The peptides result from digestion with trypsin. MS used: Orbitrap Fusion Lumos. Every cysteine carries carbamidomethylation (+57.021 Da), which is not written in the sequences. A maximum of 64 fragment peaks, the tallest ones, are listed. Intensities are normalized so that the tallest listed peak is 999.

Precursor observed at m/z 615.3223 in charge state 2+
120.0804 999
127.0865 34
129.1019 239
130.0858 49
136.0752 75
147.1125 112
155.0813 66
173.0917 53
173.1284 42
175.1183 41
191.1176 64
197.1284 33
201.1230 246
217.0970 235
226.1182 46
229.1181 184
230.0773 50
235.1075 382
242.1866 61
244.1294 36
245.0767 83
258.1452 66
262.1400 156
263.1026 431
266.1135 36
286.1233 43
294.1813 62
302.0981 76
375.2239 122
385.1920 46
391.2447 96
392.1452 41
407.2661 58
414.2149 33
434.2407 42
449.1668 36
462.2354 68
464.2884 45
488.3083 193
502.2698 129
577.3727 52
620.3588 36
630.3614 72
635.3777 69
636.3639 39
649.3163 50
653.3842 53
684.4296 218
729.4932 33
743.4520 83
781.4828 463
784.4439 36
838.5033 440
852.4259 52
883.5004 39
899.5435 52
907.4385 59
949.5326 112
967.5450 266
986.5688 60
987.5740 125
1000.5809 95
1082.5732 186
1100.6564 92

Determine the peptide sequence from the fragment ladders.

Neutral mass 1228.630 Da (precursor m/z 615.3223, 2+).

y ladder from the C-terminus, baseline water + proton = 19.018:
y1 147.1125: +128.0947 = K
y2 262.1400: +115.0275 = D
y3 375.2239: +113.0839 = L/I
y4 488.3083: +113.0844 = L/I
y6 684.4296: +196.1213 = a gap that may be P + V (this step gives no order)
y7 781.4828: +97.0532 = P
y8 838.5033: +57.0205 = G
y9 967.5450: +129.0417 = E
y10 1082.5732: +115.0282 = D
Spacing between the final y ion and MH+: 147.06 = F

b ladder as read from the N-terminus, with a proton (1.007) as the base:
b2 263.1026: +262.0953 = a gap that may be D + F, or M + M (this step gives no order)
b3 392.1452: +129.0426 = E
b4 449.1668: +57.0216 = G

That gives FDEGP<196.1213>LLDK; these steps do not settle the rest. Mass does not tell L from I, so L stands for either.

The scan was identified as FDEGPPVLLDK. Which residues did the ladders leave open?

196.1213 Da is PV, whose residues add up to 196.121.
Whole peptide: calculated 1228.634 Da, measured 1228.630.

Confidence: 99%
Fragment ions:
120.0804	Imm-F
127.0865	internal GP-CO
129.1019	y1-H2O
130.0858	y1-NH3
147.1125	y1
155.0813	internal GP
197.1284	internal PV
201.1230	internal LD-CO
229.1181	internal LD
235.1075	a2
244.1294	y2-H2O
245.0767	internal DE
262.1400	y2
263.1026	b2
294.1813	internal PPV
302.0981	internal DEG
375.2239	y3
391.2447	y7 2+
392.1452	b3
407.2661	internal PPVL
449.1668	b4
488.3083	y4
635.3777	internal PPVLLD
684.4296	y6
781.4828	y7
838.5033	y8
949.5326	y9-H2O
967.5450	y9
1082.5732	y10